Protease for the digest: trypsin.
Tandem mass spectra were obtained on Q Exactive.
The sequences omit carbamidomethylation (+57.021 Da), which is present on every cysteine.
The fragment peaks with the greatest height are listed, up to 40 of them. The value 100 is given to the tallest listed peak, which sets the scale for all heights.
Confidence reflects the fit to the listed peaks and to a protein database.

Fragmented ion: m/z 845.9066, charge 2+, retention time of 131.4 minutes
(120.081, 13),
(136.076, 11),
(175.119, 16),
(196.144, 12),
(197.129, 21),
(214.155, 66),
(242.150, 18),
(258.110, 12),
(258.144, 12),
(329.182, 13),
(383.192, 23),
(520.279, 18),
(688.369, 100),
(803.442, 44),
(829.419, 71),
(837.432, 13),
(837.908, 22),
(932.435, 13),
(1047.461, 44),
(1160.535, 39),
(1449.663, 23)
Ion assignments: y4 520.28, y6 +PA 688.37, y8 +ED 932.44, y9 +D 1047.46, y10 +L 1160.54, y13 +SAM 1449.66, b2 +QL 242.15, b3 +S 329.18, y2-H2O 258.14, b4-NH3 383.19, a2 214.16
Peptide: QLSAMLDEDPALMEK, 99%
Theoretical neutral mass: 1689.7954 Da; Precursor error: +1.9 ppm; Explained intensity: 61%; Cleavages seen: 7 of 14; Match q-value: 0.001; Neutral mass: 1689.799 Da